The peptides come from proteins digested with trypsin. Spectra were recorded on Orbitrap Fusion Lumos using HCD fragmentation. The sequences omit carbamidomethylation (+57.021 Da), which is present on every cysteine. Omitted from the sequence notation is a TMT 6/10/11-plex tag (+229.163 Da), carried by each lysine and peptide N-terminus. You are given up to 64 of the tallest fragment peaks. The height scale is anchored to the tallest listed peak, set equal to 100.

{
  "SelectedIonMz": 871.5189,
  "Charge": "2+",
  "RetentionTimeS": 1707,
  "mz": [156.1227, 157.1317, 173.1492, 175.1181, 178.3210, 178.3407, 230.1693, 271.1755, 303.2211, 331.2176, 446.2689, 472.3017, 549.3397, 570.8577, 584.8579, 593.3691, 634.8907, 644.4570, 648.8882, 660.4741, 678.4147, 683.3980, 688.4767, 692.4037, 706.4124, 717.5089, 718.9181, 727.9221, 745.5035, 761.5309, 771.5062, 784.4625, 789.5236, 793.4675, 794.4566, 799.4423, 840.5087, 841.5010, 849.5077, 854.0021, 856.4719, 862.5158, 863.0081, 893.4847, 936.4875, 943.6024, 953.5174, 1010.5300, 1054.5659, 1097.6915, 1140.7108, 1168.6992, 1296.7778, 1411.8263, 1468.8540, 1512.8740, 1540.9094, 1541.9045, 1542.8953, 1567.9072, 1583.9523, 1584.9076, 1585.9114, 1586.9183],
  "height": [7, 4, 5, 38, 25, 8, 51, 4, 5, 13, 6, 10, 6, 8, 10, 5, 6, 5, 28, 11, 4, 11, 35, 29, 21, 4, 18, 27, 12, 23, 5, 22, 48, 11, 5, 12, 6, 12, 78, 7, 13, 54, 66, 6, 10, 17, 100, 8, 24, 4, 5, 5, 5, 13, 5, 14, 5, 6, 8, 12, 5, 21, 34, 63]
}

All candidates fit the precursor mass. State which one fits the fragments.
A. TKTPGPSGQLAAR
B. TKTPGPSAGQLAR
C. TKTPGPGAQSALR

Option: C; peptide: TKTPGPGAQSALR. Compare the matched b and y ions: 13 for A, 14 for B and 21 for C.

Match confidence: confident
Matched peaks:
175.1181 y1
446.2689 y4
799.4423 y8
856.4719 y9
953.5174 y10
1054.5659 y11
1411.8263 y12
706.4124 y12++
331.2176 b1
688.4767 b2
789.5236 b3
943.6024 b5
549.3397 b7++
1168.6992 b8
584.8579 b8++
1296.7778 b9
648.8882 b9++
692.4037 b10++
727.9221 b11++
1567.9072 b12
784.4625 b12++
271.1755 y2-NH3
936.4875 y10-NH3
771.5062 b3-H2O
683.3980 b10-H2O++
718.9181 b11-H2O++
303.2211 a1
660.4741 a2
761.5309 a3
1140.7108 a8
862.5158 p-H2O++
863.0081 p-NH3++
230.1693 cleaved tag